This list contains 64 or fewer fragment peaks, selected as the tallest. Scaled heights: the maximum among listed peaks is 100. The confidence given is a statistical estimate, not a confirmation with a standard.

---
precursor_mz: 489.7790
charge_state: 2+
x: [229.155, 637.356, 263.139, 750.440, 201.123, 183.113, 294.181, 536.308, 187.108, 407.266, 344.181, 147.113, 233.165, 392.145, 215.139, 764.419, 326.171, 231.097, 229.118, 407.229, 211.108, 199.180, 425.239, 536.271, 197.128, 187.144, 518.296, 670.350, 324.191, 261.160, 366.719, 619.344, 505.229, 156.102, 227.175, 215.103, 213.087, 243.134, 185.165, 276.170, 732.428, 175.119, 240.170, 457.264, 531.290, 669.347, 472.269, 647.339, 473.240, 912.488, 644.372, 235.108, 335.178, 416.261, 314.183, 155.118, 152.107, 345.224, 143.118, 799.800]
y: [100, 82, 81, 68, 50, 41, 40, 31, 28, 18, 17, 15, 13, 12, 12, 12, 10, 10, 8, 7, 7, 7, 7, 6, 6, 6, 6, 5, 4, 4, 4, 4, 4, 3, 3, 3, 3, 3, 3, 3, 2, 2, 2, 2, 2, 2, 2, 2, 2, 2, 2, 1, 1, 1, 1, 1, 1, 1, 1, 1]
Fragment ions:
147.11: y1
294.18: y2
407.27: y3
536.31: y4
637.36: y5
750.44: y6
229.12: b2
276.17: y2-H2O
518.30: y4-H2O
619.34: y5-H2O
732.43: y6-H2O
366.72: y6-H2O²⁺
211.11: b2-H2O
324.19: b3-H2O
425.24: b4-H2O
201.12: a2
187.14: LT-CO internal
197.13: LT-H2O internal
213.09: TE-H2O internal
215.14: LT internal
231.10: TE internal
233.17: IF-CO internal
243.13: EI internal
261.16: IF internal
326.17: LTE-H2O internal
344.18: LTE internal
457.26: LTEI internal
Proposed peptides:
1. EVLTEIFK	0.99
Mods: none
Matched intensity: 56%
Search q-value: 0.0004
From protein: HECT domain E3 ubiquitin protein ligase 4 (Hectd4, E9Q2E4)
Organism: Mus musculus
Measured neutral mass: 977.543 Da

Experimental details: In terms of species, the sample is from Mus musculus. Conditions of this sample: material: RNA pull-down eluate from differentiated neuronal cell lysate; extract: desthiobiotinylated RNA affinity purification. The proteins had been digested by trypsin. Recorded on Q Exactive HF. These are deconvoluted peaks, so an ion of higher charge, the precursor included, can appear at its 1+ m/z.